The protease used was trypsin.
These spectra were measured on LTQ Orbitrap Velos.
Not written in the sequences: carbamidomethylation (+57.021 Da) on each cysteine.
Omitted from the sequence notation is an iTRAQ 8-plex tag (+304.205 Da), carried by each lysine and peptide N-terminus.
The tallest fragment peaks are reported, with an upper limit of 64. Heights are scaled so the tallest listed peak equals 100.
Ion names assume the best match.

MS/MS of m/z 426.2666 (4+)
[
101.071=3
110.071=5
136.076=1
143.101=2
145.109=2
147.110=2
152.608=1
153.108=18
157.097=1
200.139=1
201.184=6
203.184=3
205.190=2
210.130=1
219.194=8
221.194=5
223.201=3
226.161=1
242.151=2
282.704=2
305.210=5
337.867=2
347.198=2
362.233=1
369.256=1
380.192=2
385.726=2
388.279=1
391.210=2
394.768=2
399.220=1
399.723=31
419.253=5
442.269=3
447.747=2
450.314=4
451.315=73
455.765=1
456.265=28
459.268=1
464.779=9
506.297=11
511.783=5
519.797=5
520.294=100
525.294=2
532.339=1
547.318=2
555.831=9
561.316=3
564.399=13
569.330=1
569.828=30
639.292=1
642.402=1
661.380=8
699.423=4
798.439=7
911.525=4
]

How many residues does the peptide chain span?
9 residues.

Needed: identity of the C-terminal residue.
Lysine (K)

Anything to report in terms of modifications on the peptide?
No reportable modification.

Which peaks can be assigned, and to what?
520.29 b6++
451.32 y1+
399.72 b4++
569.83 b7++
456.27 b5++
564.40 y2+
661.38 b3+
798.44 b4+
419.25 b1+
110.07 immonium H
305.21 cleaved tag
511.78 b6-NH3++
911.53 b5+
561.32 b7-NH3++
101.07 immonium Q
391.21 b4-NH3++
282.70 y2++
447.75 b5-NH3++
242.15 IQ internal
380.19 LEH internal
532.34 b2+
226.16 y1++
642.40 y8++

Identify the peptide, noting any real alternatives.
1) NLEHIQVLK - confident

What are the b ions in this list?
b1, b2, b3, b4, b5, b6 and b7.